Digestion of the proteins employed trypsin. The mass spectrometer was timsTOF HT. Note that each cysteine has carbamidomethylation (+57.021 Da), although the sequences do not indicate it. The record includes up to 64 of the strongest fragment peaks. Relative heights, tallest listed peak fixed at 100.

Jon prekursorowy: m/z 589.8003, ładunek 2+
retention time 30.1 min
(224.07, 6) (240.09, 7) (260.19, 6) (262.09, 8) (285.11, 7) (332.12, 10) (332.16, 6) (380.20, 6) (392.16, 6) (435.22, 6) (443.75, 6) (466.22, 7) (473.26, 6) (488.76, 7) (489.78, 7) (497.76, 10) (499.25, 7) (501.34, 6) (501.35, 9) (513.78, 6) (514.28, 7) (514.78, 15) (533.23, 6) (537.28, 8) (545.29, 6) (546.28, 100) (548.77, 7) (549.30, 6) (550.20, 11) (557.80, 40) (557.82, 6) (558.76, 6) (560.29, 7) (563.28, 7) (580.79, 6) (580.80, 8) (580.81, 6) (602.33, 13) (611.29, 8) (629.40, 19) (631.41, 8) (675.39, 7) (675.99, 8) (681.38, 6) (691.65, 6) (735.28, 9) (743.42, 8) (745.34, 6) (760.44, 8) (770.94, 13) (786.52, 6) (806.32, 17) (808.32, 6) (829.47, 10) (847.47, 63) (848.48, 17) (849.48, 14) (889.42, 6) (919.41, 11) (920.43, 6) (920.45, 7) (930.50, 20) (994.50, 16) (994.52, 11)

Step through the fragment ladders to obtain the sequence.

Charge 2+ and m/z 589.8003 put the neutral mass of the precursor at 1177.586 Da.

From a start of water plus a proton (19.018), the y ions read from the C-terminal end:
y2 260.19: +241.17 = tentatively K + L/I, order unknown
y? 501.34: +241.15 = tentatively L/I + Q, order unknown
y? 629.40: +128.06 = Q
y? 760.44: +131.04 = M
y? 847.47: +87.03 = S
y? 994.52: +147.05 = M(+15.99)
Last y -> MH+ (whole peptide): 184.07 = tentatively P + S, order unknown

b series read N-terminus first; origin at a proton (1.007):
b? 550.20: +549.19 = an unassigned stretch
b? 735.28: +185.08 = tentatively A + N, or G + Q, order unknown
b? 806.32: +71.04 = A
b? 919.41: +113.09 = L/I
What is left from the last b ion to MH+ less water: 241.17 = tentatively K + L/I, order unknown

b 735.28 plus y 501.34 differs from the neutral mass plus two protons by 57.02 = G

That gives [gap 184.07]M[+15.9949]SMQGAL[gap 241.17]; these steps do not settle the rest. Each L may be isoleucine.

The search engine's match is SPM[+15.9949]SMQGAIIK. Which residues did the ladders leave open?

The gap of 184.07 is SP, calculated 184.085.
The gap of 241.17 is IK, calculated 241.179.
The whole peptide comes to 1177.584 Da, against 1177.586 measured.

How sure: 99%
Assignments:
  260.19 y2+
  501.34 y5+
  629.40 y6+
  760.44 y7+
  847.47 y8+
  994.52 y9+
  497.76 y9++
  546.28 y10++
  550.20 b5+
  735.28 b7+
  806.32 b8+
  919.41 b9+
  743.42 y7-NH3+
  829.47 y8-H2O+
  930.50 y9-CH4SO+
  488.76 y9-H2O++
  514.28 y10-CH4SO++
  537.28 y10-H2O++
  557.80 precursor-CH4SO++
  580.80 precursor-H2O++